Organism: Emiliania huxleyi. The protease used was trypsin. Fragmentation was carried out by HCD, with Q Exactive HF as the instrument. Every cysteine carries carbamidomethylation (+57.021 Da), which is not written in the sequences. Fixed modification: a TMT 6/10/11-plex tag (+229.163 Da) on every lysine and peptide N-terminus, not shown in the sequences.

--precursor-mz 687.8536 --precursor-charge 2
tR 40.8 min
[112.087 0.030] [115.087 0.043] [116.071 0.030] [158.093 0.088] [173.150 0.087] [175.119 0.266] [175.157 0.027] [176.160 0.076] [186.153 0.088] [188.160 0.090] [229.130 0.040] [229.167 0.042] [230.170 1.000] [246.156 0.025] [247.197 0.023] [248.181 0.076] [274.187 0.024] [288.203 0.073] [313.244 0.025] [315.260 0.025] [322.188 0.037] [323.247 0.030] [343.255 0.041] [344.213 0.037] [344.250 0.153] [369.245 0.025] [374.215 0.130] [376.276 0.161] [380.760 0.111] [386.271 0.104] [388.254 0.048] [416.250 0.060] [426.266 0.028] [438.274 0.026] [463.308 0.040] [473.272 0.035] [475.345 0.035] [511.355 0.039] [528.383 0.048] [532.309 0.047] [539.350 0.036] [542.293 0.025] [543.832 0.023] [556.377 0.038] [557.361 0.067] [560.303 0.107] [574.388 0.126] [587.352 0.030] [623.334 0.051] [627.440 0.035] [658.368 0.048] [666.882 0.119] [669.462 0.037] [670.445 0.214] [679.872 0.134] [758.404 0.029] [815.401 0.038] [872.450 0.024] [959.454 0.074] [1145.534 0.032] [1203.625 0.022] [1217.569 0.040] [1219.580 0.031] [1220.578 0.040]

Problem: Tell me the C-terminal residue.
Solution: Arginine (R).

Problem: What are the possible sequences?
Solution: WGSPTNEGAAR
Reliability: confident

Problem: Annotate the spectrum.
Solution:
112.087	Imm-R-NH3
158.093	y1-NH3
175.119	y1
229.130	y2-NH3
230.170	tag ion
246.156	y2
374.215	y4
388.254	a1
416.250	b1
473.272	b2
532.309	a3
542.293	b3-H2O
560.303	b3
758.404	b5
815.401	y8
872.450	b6
959.454	y10

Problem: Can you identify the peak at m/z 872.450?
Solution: The peak at m/z 872.450 comes from b6, that is, the first 6 residues (WGSPTN), charge 1+.